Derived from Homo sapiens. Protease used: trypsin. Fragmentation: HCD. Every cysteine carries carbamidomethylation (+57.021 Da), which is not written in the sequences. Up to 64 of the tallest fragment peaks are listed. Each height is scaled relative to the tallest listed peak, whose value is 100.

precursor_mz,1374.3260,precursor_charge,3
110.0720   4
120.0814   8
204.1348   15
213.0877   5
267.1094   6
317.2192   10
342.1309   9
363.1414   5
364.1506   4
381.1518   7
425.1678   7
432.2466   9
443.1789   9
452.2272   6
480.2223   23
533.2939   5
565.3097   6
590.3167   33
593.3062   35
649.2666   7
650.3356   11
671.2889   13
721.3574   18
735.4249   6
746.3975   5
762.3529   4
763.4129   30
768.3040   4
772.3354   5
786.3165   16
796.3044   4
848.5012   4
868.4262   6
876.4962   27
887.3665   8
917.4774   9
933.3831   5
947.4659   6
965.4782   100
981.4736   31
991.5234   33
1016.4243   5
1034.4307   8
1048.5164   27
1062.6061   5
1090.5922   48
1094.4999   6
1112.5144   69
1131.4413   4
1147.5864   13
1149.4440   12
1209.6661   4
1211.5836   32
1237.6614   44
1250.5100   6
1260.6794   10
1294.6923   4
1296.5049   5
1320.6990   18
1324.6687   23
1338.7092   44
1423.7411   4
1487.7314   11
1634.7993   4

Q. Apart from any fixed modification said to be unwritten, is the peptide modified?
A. Yes, the peptide carries oxidation on M27.

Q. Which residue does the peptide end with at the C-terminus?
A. It is lysine (K).

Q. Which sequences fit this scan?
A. HENVIGLLDVFTPDETLDDFTDFYLVM[+15.9949]PFMGTDLGK
Certainty: 99%

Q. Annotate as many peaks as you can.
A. y9 (965.4782); y10 (1112.5144); b10 (1090.5922); b12 (1338.7092); b11 (1237.6614); b5 (593.3062); y6 (590.3167); b9 (991.5234); y11 (1211.5836); b7 (763.4129); y10-CH4SO (1048.5164); b8 (876.4962); y12 (1324.6687); b4 (480.2223); y7 (721.3574); b12-H2O (1320.6990); y2 (204.1348); y11-CH4SO (1147.5864); internal PDETLD (671.2889); y13 (1487.7314); y3 (317.2192); internal TPDE (443.1789); y4 (432.2466); internal PDE (342.1309); Imm-F (120.0814); internal PFMGTD (649.2666); b3 (381.1518); a4 (452.2272); y10-H2O (1094.4999); y8 (868.4262); b2 (267.1094); a5 (565.3097); y5 (533.2939); internal PD (213.0877); b3-H2O (363.1414); internal DFT (364.1506); y13-CH4SO (1423.7411); Imm-H (110.0720); a8 (848.5012); y14 (1634.7993); a11 (1209.6661)

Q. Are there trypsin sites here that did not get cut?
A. Missed sites: 0.